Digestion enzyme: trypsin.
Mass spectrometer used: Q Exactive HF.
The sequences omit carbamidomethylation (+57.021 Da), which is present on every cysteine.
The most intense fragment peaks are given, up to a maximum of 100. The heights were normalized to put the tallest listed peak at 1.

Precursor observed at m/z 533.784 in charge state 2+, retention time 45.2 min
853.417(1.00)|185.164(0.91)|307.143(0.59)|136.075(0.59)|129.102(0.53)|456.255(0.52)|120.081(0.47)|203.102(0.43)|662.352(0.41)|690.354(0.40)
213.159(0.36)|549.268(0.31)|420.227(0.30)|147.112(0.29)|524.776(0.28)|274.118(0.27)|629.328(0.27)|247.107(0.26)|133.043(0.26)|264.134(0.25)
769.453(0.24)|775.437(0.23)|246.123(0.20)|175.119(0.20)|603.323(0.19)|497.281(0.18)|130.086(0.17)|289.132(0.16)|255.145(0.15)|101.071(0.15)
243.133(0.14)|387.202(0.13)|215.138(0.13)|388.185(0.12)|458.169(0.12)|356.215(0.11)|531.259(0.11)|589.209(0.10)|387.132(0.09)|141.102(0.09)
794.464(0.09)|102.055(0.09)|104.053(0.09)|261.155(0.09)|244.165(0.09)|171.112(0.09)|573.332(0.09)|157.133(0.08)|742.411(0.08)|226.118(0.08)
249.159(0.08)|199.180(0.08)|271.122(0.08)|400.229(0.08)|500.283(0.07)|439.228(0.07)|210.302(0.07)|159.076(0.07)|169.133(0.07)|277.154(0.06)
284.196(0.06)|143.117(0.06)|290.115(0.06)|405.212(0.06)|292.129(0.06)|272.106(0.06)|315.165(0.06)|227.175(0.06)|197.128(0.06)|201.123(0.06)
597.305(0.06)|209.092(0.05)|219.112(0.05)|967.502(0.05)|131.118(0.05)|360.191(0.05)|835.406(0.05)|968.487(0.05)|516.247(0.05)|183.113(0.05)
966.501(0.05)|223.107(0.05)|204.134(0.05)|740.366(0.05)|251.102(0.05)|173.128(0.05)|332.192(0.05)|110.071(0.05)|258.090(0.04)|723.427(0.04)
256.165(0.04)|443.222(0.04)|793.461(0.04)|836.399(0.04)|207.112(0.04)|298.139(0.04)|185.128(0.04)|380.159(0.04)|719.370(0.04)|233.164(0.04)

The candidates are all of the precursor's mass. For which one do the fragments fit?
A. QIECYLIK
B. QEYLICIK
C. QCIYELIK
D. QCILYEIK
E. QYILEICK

E
Totals of matched b and y ions: 1 for A, 2 for B, 1 for C, 1 for D and 8 for E.

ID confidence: firm, 99%
Marked peaks:
a1	101.071
imm(E)	102.055
y1-H2O	129.102
y1-NH3	130.086
imm(C(cam))	133.043
imm(Y)	136.075
y1	147.112
a2	264.134
b2-H2O	274.118
y2-H2O	289.132
y2-NH3	290.115
b2	292.129
y2	307.143
ILE internal	356.215
b3-H2O	387.202
b3-NH3	388.185
b3	405.212
y3	420.227
b4-H2O	500.283
LEIC internal	516.247
precursor-H2O 2+	524.776
y4-H2O	531.259
y4	549.268
b5-H2O	629.328
y5	662.352
b6-H2O	742.411
y6	775.437